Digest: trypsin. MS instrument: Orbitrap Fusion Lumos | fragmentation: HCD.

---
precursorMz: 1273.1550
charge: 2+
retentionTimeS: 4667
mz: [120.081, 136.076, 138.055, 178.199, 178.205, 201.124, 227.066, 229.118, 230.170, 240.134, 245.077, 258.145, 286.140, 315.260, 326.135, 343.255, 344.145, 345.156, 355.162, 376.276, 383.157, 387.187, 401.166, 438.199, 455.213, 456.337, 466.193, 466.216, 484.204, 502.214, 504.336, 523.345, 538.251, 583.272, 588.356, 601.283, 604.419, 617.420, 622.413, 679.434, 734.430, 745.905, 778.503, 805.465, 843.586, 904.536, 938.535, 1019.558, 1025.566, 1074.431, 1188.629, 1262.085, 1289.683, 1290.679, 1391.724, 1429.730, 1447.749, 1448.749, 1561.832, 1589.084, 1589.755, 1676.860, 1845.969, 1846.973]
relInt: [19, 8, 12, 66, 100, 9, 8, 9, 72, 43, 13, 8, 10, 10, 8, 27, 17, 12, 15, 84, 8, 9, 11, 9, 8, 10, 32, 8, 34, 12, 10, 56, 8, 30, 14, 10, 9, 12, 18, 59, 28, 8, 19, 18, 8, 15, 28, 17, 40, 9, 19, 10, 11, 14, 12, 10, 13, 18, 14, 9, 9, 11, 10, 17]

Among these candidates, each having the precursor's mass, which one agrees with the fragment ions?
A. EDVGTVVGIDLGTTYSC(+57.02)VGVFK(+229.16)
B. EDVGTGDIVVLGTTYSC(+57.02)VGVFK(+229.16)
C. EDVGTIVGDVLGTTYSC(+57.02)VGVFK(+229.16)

EDVGTVVGIDLGTTYSC(+57.02)VGVFK(+229.16) (A). The counts of b and y ions that match are 16 for A, 14 for B and 14 for C.

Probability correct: 99%
Peak identities: [(376.276, "y1"), (230.170, "intact tag"), (679.434, "y4"), (523.345, "y2"), (240.134, "int. VGT-H2O"), (1025.566, "y7"), (484.204, "b5-H2O"), (583.272, "b6-H2O"), (938.535, "y6"), (778.503, "y5"), (120.081, "imm F"), (1188.629, "y8"), (1448.749, "y11 M+1"), (622.413, "y3"), (344.145, "b3"), (1846.973, "y15 M+1"), (1290.679, "y9 M+1"), (245.077, "b2"), (1447.749, "y11"), (502.214, "b5"), (1289.683, "y9"), (401.166, "b4"), (1429.730, "y11-H2O"), (601.283, "b6"), (286.140, "int. GID"), (1845.969, "y15"), (387.187, "int. DLGT"), (229.118, "int. ID"), (201.124, "int. TV"), (326.135, "b3-H2O"), (136.076, "imm Y"), (227.066, "b2-H2O"), (258.145, "int. VGT"), (383.157, "b4-H2O")]